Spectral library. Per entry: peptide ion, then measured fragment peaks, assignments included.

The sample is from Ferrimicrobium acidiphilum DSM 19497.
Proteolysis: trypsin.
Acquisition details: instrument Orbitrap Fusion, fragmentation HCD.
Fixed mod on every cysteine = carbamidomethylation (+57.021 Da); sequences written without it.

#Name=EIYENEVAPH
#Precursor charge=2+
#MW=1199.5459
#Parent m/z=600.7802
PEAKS
1087.542|224; 1030.537|95; 1029.548|109; 958.476|999; 930.469|490; 861.411|72; 859.430|479; 843.473|241; 802.414|162; 795.365|236 [y7];
760.323|120 [b6-H2O]; 715.414|424; 689.321|344; 666.324|306 [y6]; 649.292|74 [b5]; 644.379|280; 557.259|67; 552.280|116 [y5]; 545.305|204; 500.006|72;
479.723|80 [y8^2]; 471.209|70 [y8-NH3^2]; 462.223|62; 423.237|78 [y4]; 417.249|110; 358.161|68; 324.168|309 [y3]; 315.135|73; 304.163|69; 293.114|147;
270.181|135; 253.130|411 [y2]; 244.093|138; 243.135|443 [b2]; 230.251|55; 225.162|69; 216.006|60; 215.139|811 [a2]; 197.128|83; 173.337|50;
171.113|245; 156.077|196 [y1]; 143.116|54; 136.076|302 [imm(Y)]; 126.514|39; 120.536|40
//
P(correct): 0.99

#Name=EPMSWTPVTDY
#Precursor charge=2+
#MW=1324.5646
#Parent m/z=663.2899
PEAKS
1144.504|181 [b10]; 1011.461|219 [b9-H2O]; 999.497|201; 928.423|348 [b8]; 911.419|132; 910.428|169 [b8-H2O]; 886.708|116; 852.425|126; 820.463|244; 732.305|798 [b6];
714.295|837 [b6-H2O]; 696.283|185; 695.322|213 [y6]; 631.258|159 [b5]; 603.266|143 [a5]; 595.237|219; 594.280|467 [y5]; 585.247|260; 576.284|103; 523.309|160;
438.701|108; 434.202|123; 427.165|277 [b4-H2O]; 413.203|221 [int. PVTD]; 398.158|244 [y3]; 395.194|108; 375.179|102; 340.135|281 [b3-H2O]; 321.381|119; 297.109|700 [y2];
251.102|145; 217.082|619 [int. TD]; 215.104|114; 209.091|103 [b2-H2O]; 189.087|150 [int. TD-CO]; 187.108|132; 182.081|999 [y1]; 173.384|255; 171.076|88; 165.054|270;
136.076|398 [imm(Y)]; 123.039|80
//
P(correct): 0.99

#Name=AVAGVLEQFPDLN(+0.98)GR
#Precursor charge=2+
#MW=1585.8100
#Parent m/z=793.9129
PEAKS
1551.575|27; 1416.710|195 [y13]; 1372.718|32; 1345.673|166 [y12]; 1288.654|85 [y11]; 1233.624|39; 1189.584|999 [y10]; 1172.564|42 [y10-NH3]; 1134.539|41; 1076.499|633 [y9];
1058.489|105 [y9-H2O]; 1041.466|33; 947.458|423 [y8]; 930.432|151 [y8-NH3]; 929.447|64 [y8-H2O]; 915.488|53 [b9]; 819.399|471 [y7]; 817.421|29; 816.432|31; 784.895|23 [parent-H2O^2];
768.430|34 [b8]; 745.392|24; 672.330|655 [y6]; 655.301|27 [y6-NH3]; 640.365|57 [b7]; 598.324|33; 575.279|28 [y5]; 533.762|22; 511.324|43 [b6]; 509.276|24;
490.265|23; 483.327|35 [a6]; 470.260|33 [int. VLEQ]; 466.303|48; 460.250|171 [y4]; 412.254|83; 398.238|148 [b5]; 384.258|24; 371.191|41 [int. LEQ]; 370.244|186 [a5];
353.220|45; 347.166|94 [y3]; 341.218|48 [int. AGVL]; 327.201|32 [int. VAGV]; 299.207|18; 299.170|329 [b4]; 299.135|24; 296.198|30; 272.171|27; 271.177|37 [a4];
270.181|25 [int. GVL]; 256.128|49; 245.111|24; 243.134|19 [int. LE]; 242.148|78 [b3]; 232.139|201 [y2]; 228.133|129 [int. VAG]; 225.156|21; 200.138|35; 185.163|34;
175.118|24 [y1]; 173.408|37; 171.111|116 [b2]; 143.116|92 [a2]
//
P(correct): 0.99

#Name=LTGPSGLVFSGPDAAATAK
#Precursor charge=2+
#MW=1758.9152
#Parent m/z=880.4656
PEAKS
1592.828|40; 1545.791|53 [y17]; 1391.714|87 [y15]; 1307.256|41; 1304.686|230 [y14]; 1247.660|115 [y13]; 1134.576|757 [y12]; 1065.467|40; 1035.509|999 [y11]; 888.441|566 [y10];
871.962|90 [parent-NH3^2]; 823.927|66 [y18^2]; 801.409|339 [y9]; 773.401|218 [y17^2]; 764.884|37 [y17-NH3^2]; 745.389|185; 744.388|182 [y8]; 725.414|115 [b8]; 707.406|120 [b8-H2O]; 697.418|63;
626.349|98 [b7]; 612.337|84; 608.341|128 [b7-H2O]; 598.357|51 [a7]; 594.319|51; 532.309|87 [y6]; 513.267|91 [b6]; 511.286|84; 495.254|122 [b6-H2O]; 483.287|47;
461.274|38 [y5]; 454.267|42 [int. PSGLV]; 412.222|75; 399.488|33; 390.232|84 [y4]; 384.222|49; 382.166|52; 355.200|63 [int. PSGL]; 254.151|41 [b3-H2O]; 242.112|40 [int. GPS];
215.138|39 [b2]; 206.142|29; 204.301|28; 187.144|31 [a2]; 184.199|28; 148.989|28
//
P(correct): 0.99

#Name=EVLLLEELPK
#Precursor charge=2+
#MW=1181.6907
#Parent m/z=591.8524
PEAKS
954.589|630 [y8]; 841.506|574 [y7]; 793.661|52; 728.421|999 [y6]; 615.336|399 [y5]; 598.344|73; 550.362|55 [b5-H2O]; 486.296|55 [y4]; 455.287|72 [b4]; 437.278|130 [b4-H2O];
421.259|55 [y7^2]; 409.278|51; 357.250|59 [y3]; 342.203|189 [b3]; 324.194|165 [b3-H2O]; 323.646|43; 244.166|249 [y2]; 229.118|230 [b2]; 227.176|112 [int. LL]; 211.108|48 [b2-H2O];
201.123|435 [a2]; 199.181|136 [int. LL-CO]; 183.113|99; 173.384|150; 173.372|42; 163.112|44; 149.897|28; 146.059|37; 128.811|27; 121.993|35;
119.626|27; 118.603|29; 114.731|24
//
P(correct): 0.99